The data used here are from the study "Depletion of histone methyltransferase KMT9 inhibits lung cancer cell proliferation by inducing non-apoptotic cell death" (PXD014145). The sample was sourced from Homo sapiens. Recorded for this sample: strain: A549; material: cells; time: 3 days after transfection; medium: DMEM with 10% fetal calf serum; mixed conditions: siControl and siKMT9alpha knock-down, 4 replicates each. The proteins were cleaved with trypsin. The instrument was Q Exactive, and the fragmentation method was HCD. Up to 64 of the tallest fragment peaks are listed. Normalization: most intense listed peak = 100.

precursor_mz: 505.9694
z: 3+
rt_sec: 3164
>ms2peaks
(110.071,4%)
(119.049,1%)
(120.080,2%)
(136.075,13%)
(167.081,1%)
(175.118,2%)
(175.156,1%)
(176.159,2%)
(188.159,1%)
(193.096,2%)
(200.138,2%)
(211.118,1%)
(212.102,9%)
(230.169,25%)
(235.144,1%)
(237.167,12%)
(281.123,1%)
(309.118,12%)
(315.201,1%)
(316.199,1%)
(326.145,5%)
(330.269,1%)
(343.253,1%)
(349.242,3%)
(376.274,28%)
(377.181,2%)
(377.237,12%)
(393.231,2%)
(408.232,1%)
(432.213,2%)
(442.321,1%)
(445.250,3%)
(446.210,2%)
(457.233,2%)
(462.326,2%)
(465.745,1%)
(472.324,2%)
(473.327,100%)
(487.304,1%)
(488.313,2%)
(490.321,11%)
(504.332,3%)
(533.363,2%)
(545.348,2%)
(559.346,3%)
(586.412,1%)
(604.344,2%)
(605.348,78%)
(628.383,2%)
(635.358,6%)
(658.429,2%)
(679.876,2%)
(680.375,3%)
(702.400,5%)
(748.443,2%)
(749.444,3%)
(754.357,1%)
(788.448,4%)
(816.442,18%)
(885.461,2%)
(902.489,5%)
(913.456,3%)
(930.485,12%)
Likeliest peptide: [TMT6plex]-FLDPNNIPK[TMT6plex]
Confidence: 99%
PTMs: a TMT 6/10/11-plex tag on the N-terminus and a TMT 6/10/11-plex tag on K9 | Calculated mass: 1514.8863 Da | Backbone bonds with an ion: 8 of 8 | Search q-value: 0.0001 | Protein match: Dolichyl pyrophosphate Glc1Man9GlcNAc2 alpha-1,3-glucosyltransferase (ALG8, Q9BVK2) | Location: 305-313 | Protein's organism: Homo sapiens
Matched peaks: y2 = 473.327, b3 = 605.348, y1 = 376.274, whole tag = 230.169, b5 = 816.442, b6 = 930.485, y2^2 = 237.167, b1 = 377.237, b2 = 490.321, int(PN) = 212.102, a6 = 902.489, b4 = 702.400, int(PNN) = 326.145, a5 = 788.448, a1 = 349.242, b6-NH3 = 913.456, a2 = 462.326, immonium F = 120.080, y3 = 586.412